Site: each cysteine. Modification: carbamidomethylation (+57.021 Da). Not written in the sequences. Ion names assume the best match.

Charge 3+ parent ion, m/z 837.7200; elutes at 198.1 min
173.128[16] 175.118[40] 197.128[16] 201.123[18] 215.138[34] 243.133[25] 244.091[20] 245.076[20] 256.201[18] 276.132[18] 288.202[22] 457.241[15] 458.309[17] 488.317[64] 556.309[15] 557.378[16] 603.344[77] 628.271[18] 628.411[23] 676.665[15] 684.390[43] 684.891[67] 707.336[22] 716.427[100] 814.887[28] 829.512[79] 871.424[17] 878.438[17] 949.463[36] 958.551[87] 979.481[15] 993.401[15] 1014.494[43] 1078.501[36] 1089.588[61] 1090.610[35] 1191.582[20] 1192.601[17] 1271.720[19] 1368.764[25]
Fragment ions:
175.118: y1
215.138: a2
243.133: b2
244.091: int. DQ
245.076: int. DE
288.202: y2
488.317: y4
603.344: y5
716.427: y6
829.512: y7
958.551: y8
993.401: b8
1089.588: y9
Sequence: ELDECFAQAN(+0.98)DQMEILDSLIR
Reliability: 0.35
Other contenders: ELDECFAQANDQMEILDSLIR at M+1 [0.35]; ELDECFAQANDQ(+0.98)MEILDSLIR [0.20]; ELDECFAQ(+0.98)ANDQMEILDSLIR [0.10]
Taxon: Homo sapiens
Probably co-isolated: SIQQVLQTQDPPATMELAVAVLR (3+, m/z 836.79): b2 201.123, b4 457.241, y4 458.309, b5 556.309, y5 557.378, y6 628.411

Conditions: Organism(s): Homo sapiens. Experimental condition: material: cultured cells; medium: RPMI 1640 with 10% fetal calf serum. Cleavage enzyme: trypsin. Ions fragmented via HCD.